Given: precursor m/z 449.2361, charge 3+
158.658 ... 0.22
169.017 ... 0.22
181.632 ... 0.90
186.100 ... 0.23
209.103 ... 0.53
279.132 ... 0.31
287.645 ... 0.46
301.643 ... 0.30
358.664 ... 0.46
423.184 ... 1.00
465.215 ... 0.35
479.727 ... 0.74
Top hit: HAQQHNELQLK
Match confidence: 99%
Next best: nothing close
Formula: C57H92N20O18; Intensity explained: 59%; Bond coverage: 6 of 10; Protein: Serine/threonine-protein kinase TOR2 (TOR2, P32600); Species: Saccharomyces cerevisiae
Annotation: 423.184 [b(7)++]; 479.727 [b(8)++]; 209.103 [b(2)]; 358.664 [b(6)++]; 465.215 [b(4)]; 301.643 [b(5)++]

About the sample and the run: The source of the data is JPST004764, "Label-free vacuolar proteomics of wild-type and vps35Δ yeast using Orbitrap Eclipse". Sampled organism(s): Saccharomyces cerevisiae. The study asks which proteins, especially retromer cargoes, accumulate in the vacuole when the retromer subunit Vps35 is missing. Vacuoles were isolated from wild-type and vps35 deletion budding yeast grown to stationary phase and compared by label-free proteomics. Digested with trypsin. Spectra were acquired by HCD fragmentation; the instrument was Orbitrap Eclipse.